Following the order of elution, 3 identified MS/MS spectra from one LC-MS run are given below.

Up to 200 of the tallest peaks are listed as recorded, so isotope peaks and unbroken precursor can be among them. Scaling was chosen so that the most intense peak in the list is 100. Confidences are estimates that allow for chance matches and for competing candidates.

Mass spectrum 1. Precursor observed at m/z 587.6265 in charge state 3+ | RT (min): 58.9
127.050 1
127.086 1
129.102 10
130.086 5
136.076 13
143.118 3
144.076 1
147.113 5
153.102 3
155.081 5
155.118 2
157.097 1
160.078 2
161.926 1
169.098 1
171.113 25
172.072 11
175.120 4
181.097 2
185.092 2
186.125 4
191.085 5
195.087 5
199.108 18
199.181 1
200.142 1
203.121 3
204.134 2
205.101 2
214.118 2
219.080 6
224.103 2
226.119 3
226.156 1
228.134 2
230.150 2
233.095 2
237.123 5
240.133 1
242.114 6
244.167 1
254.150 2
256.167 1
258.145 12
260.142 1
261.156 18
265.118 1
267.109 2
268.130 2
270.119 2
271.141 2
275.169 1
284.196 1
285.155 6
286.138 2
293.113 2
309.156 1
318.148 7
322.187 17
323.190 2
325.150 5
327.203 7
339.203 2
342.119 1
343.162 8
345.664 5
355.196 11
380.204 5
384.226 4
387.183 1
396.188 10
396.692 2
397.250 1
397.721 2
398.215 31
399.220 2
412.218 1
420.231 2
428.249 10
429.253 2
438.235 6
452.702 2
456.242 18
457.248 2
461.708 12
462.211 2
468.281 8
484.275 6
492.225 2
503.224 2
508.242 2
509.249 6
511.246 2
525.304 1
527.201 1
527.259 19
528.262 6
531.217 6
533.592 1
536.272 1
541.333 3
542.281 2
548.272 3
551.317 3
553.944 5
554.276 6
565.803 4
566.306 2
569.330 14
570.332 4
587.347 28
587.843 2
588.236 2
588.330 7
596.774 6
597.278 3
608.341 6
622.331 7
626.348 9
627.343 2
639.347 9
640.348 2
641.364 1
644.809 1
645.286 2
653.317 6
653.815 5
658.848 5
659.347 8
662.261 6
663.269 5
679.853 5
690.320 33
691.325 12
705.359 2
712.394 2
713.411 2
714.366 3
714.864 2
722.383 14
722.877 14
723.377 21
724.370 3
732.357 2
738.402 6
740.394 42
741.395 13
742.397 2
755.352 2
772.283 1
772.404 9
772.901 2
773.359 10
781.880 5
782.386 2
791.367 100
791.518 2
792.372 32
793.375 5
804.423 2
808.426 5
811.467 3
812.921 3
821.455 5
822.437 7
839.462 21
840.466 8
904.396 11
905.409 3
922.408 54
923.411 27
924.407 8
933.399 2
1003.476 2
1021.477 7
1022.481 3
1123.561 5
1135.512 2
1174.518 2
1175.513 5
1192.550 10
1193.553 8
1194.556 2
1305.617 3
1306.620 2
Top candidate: TPSGIIGNVMTYEHGGK - near certain, 99%
Explained peaks:
129.102 y1-H2O+
130.086 y1-NH3+
136.076 Y immonium
144.076 internal GN-CO
147.113 y1+
157.097 internal PS-CO
171.113 a2+
172.072 internal GN
181.097 b2-H2O+
185.092 internal PS
186.125 y2-H2O+
195.087 internal HG
199.108 b2+
204.134 y2+
205.101 internal MT-CO
214.118 internal NV
224.103 internal PSG-H2O
233.095 internal MT
237.123 internal TY-CO
242.114 internal PSG
258.145 a3+
261.156 y3+
265.118 internal TY
267.109 internal EH
268.130 b3-H2O+
271.141 internal GNV
284.196 internal GII
285.155 internal IGN
286.138 b3+
293.113 internal YE
325.150 b4-H2O+
343.162 b4+
345.664 y6++
355.196 internal PSGI
380.204 y4-H2O+
384.226 internal IGNV
387.183 y7-H2O++
396.188 y7++
396.692 y7++ iso1
398.215 y4+
399.220 y4+ iso1
428.249 a5+
429.253 a5+ iso1
438.235 b5-H2O+
452.702 y8-H2O++
456.242 b5+
457.248 b5+ iso1
461.708 y8++
462.211 y8++ iso1
468.281 internal PSGII
509.249 y5-H2O+
511.246 y9++
525.304 internal PSGIIG
527.259 y5+
528.262 y5+ iso1
531.217 internal TYEH
541.333 a6+
551.317 b6-H2O+
553.944 y16+++
554.276 y16+++ iso1
569.330 b6+
570.332 b6+ iso1
596.774 y11++
597.278 y11++ iso1
608.341 b7-H2O+
626.348 b7+
644.809 y12-NH3++
653.317 y12++
653.815 y12++ iso1
690.320 y6+
691.325 y6+ iso1
712.394 a8+
722.383 b8-H2O+
740.394 b8+
741.395 b8+ iso1
742.397 b8+ iso2
773.359 y7-H2O+
781.880 y15++
782.386 y15++ iso1
791.367 y7+
792.372 y7+ iso1
793.375 y7+ iso2
811.467 a9+
821.455 b9-H2O+
822.437 b9-NH3+
839.462 b9+
840.466 b9+ iso1
904.396 y8-H2O+
922.408 y8+
923.411 y8+ iso1
924.407 y8+ iso2
1003.476 y9-H2O+
1021.477 y9+
1022.481 y9+ iso1
1135.512 y10+
1175.513 y11-NH3+
1192.550 y11+
1193.553 y11+ iso1
1194.556 y11+ iso2
1305.617 y12+
1306.620 y12+ iso1

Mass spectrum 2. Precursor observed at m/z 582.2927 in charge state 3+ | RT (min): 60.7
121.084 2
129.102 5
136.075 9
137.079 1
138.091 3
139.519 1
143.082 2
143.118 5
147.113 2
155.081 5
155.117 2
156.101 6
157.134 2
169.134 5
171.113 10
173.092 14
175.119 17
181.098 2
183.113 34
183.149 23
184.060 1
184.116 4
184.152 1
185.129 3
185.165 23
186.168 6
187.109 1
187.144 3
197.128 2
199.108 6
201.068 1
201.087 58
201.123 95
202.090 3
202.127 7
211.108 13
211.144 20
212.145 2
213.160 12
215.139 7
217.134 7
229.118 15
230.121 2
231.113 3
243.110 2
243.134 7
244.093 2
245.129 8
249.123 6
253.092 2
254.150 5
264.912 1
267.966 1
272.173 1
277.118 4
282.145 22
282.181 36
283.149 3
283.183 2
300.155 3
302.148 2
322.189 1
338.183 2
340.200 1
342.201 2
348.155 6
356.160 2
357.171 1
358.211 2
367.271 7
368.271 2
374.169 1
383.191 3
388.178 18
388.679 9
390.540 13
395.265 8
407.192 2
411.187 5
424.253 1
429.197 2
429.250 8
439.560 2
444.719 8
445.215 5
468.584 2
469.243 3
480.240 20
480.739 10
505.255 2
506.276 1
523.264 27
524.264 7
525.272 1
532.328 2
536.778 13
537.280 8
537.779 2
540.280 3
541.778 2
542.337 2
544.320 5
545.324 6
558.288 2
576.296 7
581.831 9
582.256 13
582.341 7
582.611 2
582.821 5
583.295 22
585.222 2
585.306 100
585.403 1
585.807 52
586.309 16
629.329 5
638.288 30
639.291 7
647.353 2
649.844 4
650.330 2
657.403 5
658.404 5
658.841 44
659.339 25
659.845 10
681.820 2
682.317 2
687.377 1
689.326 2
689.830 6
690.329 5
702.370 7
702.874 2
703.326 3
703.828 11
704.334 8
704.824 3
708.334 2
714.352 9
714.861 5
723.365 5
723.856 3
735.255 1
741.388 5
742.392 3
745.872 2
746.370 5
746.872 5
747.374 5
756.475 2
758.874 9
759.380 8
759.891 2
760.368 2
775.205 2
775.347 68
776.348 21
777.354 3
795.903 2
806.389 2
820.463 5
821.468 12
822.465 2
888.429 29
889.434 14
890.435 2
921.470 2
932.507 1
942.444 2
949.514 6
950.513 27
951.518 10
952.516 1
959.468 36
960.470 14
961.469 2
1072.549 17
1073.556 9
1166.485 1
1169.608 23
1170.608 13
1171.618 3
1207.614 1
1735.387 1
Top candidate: EVAEFPLAIHDGQYR - near certain, 99%
Explained peaks:
136.075 Y immonium
137.079 Y immonium iso1
143.118 internal VA-CO
157.134 internal LA-CO
171.113 internal VA
173.092 internal AE-CO
175.119 y1+
183.149 internal PL-CO
184.152 internal PL-CO iso1
185.129 internal LA
201.087 internal AE
201.123 a2+
202.090 internal AE iso1
202.127 a2+ iso1
211.108 b2-H2O+
211.144 internal PL
212.145 internal PL iso1
217.134 internal FP-CO
229.118 b2+
230.121 b2+ iso1
245.129 internal FP
249.123 internal EF-CO
253.092 internal HD
277.118 internal EF
282.145 b3-H2O+
282.181 internal PLA
283.149 b3-H2O+ iso1
283.183 internal PLA iso1
300.155 b3+
322.189 internal AIH
338.183 y2+
348.155 internal AEF
356.160 internal EFP-H2O
358.211 internal FPL
374.169 internal EFP
388.178 y6++
388.679 y6++ iso1
395.265 internal PLAI
411.187 b4-H2O+
429.197 b4+
429.250 internal FPLA
444.719 y7++
480.240 y8++
480.739 y8++ iso1
505.255 y4-H2O+
523.264 y4+
524.264 y4+ iso1
525.272 y4+ iso2
536.778 y9++
537.280 y9++ iso1
537.779 y9++ iso2
576.296 p-H2O+++
585.306 y10++
585.807 y10++ iso1
586.309 y10++ iso2
638.288 y5+
639.291 y5+ iso1
647.353 internal PLAIHD
650.330 y11-NH3++
658.841 y11++
659.339 y11++ iso1
659.845 y11++ iso2
714.352 y12-H2O++
723.365 y12++
758.874 y13++
759.380 y13++ iso1
775.347 y6+
776.348 y6+ iso1
777.354 y6+ iso2
888.429 y7+
889.434 y7+ iso1
890.435 y7+ iso2
942.444 y8-NH3+
959.468 y8+
960.470 y8+ iso1
961.469 y8+ iso2
1072.549 y9+
1073.556 y9+ iso1
1169.608 y10+
1170.608 y10+ iso1
1171.618 y10+ iso2
Further peaks fit a co-eluting peptide: VIEYLNAALR, charge 2, m/z 581.33; its peaks: b2+ 213.160, b3+ 342.201, y5+ 544.320, y6+ 657.403, y7+ 820.463, y8+ 949.514

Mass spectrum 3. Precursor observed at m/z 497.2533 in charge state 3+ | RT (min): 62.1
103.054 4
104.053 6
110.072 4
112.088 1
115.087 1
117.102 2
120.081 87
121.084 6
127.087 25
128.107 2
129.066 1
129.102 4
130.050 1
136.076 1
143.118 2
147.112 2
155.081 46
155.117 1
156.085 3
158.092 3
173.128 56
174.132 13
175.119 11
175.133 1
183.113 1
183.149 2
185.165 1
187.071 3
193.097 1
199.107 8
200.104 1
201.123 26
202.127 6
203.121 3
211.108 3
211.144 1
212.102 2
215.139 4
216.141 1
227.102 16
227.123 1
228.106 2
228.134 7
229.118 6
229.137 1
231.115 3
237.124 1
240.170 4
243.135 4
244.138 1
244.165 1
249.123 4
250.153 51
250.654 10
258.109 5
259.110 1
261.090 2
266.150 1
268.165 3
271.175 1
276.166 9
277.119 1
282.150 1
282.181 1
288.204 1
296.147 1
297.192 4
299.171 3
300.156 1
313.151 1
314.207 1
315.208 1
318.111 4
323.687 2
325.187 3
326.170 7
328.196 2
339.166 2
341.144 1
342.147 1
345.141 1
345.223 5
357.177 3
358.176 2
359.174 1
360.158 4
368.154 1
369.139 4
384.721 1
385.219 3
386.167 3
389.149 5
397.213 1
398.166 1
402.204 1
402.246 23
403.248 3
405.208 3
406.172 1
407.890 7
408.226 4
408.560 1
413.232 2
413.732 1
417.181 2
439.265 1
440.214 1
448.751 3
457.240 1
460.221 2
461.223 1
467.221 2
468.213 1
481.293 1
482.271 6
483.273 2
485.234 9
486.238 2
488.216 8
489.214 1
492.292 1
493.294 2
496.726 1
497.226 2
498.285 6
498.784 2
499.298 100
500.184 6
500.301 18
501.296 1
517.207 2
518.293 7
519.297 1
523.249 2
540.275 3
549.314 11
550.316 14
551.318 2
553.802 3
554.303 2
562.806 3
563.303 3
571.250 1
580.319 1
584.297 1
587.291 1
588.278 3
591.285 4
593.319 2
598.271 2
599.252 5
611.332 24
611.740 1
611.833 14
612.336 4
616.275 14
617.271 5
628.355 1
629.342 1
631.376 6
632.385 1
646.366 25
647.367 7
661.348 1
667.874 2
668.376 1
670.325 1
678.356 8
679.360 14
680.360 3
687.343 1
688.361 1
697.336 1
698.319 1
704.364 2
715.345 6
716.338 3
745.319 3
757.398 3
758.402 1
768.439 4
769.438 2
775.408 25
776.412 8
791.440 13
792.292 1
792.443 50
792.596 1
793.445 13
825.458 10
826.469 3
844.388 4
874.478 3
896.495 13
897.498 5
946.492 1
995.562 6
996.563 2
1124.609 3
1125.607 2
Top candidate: VQAGEMVEFPGGIR - near certain, 99%
Explained peaks:
104.053 M immonium
112.088 R-NH3 immonium
120.081 F immonium
121.084 F immonium iso1
129.066 internal AG
158.092 y1-NH3+
175.119 y1+
187.071 internal GE
200.104 internal QA
201.123 internal VE-CO
202.127 internal VE-CO iso1
203.121 internal MV-CO
211.108 b2-NH3+
212.102 internal PGG
228.134 b2+
229.118 internal VE
229.137 b2+ iso1
231.115 internal MV
249.123 internal EF-CO
250.153 y5++
250.654 y5++ iso1
258.109 internal AGE
259.110 internal EF-H2O
261.090 internal EM
271.175 a3+
277.119 internal EF
288.204 y2+
299.171 b3+
318.111 internal GEM
323.687 y6++
325.187 internal PGGI
328.196 y3-NH3+
339.166 b4-NH3+
342.147 internal EMV-H2O
345.223 y3+
360.158 internal EMV
385.219 y4-NH3+
386.167 internal QAGE
389.149 internal AGEM
402.246 y4+
403.248 y4+ iso1
417.181 internal GEMV
457.240 a5+
467.221 b5-H2O+
468.213 b5-NH3+
482.271 y5-NH3+
483.273 y5-NH3+ iso1
485.234 b5+
486.238 b5+ iso1
499.298 y5+
500.301 y5+ iso1
587.291 y11-H2O++
588.278 a6+
598.271 b6-H2O+
599.252 b6-NH3+
616.275 b6+
629.342 y6-NH3+
646.366 y6+
647.367 y6+ iso1
697.336 b7-H2O+
698.319 b7-NH3+
715.345 b7+
757.398 y7-H2O+
758.402 y7-H2O+ iso1
775.408 y7+
776.412 y7+ iso1
844.388 b8+
874.478 y8+
Further peaks fit a co-eluting peptide: GPLPEVAGHILETR, charge 3, m/z 496.94; its peaks: b2+ 155.081, b3+ 268.165, y2+ 276.166, y3+ 405.208, y4+ 518.293, y5+ 631.376, y6+ 768.439, y7+ 825.458, y8+ 896.495, y9+ 995.562, y10+ 1124.609

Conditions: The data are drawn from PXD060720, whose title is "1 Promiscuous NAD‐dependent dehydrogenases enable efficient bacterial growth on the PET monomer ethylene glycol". The sample was prepared from Paracoccus denitrificans SD1. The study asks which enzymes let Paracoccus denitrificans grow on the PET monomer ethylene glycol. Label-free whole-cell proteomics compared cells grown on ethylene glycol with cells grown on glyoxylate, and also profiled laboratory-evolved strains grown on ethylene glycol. The sample: material: cells. Digestion: trypsin. Mass spectrometer: Orbitrap Exploris 480. Fragmentation method: HCD.